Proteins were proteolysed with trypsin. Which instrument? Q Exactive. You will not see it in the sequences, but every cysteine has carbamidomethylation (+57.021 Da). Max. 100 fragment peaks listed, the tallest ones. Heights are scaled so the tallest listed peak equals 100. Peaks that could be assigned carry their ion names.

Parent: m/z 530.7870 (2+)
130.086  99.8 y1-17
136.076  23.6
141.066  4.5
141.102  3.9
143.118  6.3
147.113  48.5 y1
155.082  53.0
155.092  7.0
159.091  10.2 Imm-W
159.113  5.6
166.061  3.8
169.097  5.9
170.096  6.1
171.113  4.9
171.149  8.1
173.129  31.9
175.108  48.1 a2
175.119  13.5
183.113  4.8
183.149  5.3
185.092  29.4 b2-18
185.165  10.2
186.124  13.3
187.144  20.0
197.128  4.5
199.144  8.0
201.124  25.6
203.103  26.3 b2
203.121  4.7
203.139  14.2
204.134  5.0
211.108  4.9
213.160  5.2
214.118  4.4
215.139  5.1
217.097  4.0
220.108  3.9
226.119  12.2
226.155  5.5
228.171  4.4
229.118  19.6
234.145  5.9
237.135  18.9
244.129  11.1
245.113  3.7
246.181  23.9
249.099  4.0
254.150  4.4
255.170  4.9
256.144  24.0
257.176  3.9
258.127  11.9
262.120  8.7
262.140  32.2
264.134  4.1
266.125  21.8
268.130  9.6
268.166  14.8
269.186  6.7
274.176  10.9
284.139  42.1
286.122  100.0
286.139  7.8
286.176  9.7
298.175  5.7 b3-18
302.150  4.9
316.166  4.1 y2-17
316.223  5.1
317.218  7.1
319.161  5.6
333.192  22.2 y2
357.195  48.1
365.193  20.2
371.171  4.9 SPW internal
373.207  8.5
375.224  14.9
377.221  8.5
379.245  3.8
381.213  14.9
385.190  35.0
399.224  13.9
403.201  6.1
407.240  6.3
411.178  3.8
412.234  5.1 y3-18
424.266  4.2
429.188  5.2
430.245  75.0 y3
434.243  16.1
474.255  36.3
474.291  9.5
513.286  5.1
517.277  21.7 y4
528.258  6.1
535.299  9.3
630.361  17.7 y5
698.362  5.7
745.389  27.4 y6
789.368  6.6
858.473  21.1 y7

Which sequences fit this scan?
{"TTLDLSPWK": 0.99}

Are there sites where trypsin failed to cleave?
No.